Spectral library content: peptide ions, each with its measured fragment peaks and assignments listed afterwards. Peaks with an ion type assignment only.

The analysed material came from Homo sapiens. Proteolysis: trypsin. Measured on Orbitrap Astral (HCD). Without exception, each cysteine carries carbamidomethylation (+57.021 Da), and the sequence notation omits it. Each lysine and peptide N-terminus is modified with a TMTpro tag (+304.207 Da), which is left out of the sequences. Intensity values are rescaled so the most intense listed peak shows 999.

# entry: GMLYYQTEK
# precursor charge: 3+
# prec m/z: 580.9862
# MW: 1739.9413
136.075;999 imm Y
362.234;50 b1+
393.178;54 int YQT
451.318;390 y1+
493.272;219 b2+
578.363;79 a3+
606.360;380 b3+
681.408;468 y3+
769.420;550 b4+
791.458;62 y4-H2O+
932.483;66 b5+
END
Reliability: 0.99

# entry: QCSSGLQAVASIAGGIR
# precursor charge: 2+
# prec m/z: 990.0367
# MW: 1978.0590
175.118;495 y1+
271.174;309 y2-NH3+
299.169;331 int GLQ
402.246;331 y4+
433.273;999 b1+
565.310;465 a2+
586.362;246 y6+
593.309;467 b2+
767.364;611 b4+
824.381;290 b5+
843.520;310 y9+
914.545;225 y10+
1155.673;290 y12+
1212.698;233 y13+
1235.627;323 b9+
END
Reliability: 0.99

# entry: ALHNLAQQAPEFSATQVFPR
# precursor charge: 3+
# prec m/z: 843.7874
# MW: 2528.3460
110.071;145 imm H
272.172;96 y2+
299.169;55 int NLA
313.698;211 b3++
370.720;999 b4++
427.262;190 b5++
462.781;158 b6++
489.333;132 b2+
518.309;65 y4+
526.812;140 b7++
590.840;184 b8++
626.354;49 b9++
626.390;110 b3+
740.441;168 b4+
905.492;52 y8+
1278.640;407 y11+
1349.675;59 y12+
END
Reliability: 0.99

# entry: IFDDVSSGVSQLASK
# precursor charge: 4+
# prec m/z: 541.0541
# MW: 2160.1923
120.080;430 imm F
390.306;208 a1+
418.300;454 b1+
451.316;999 y1+
520.344;143 y2-H2O+
538.350;659 y2+
565.369;280 b2+
609.385;138 y3+
634.363;135 y10++
704.463;410 y4-H2O+
795.420;938 b4+
END
Reliability: 0.99

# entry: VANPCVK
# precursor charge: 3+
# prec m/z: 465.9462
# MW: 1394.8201
186.087;35 int AN
230.095;168 int PC-CO
232.111;63 int CV-CO
258.090;184 int PC
260.105;13 int CV
305.214;134 whole tag
355.712;34 y3++
357.158;22 int PCV
376.287;113 a1+
404.239;130 y4++
404.282;382 b1+
451.320;999 y1+
475.319;418 b2+
550.388;617 y2+
561.367;121 a3+
589.362;995 b3+
710.418;229 y3+
807.474;25 y4+
818.456;13 a5+
846.448;29 b5+
END
Reliability: 0.99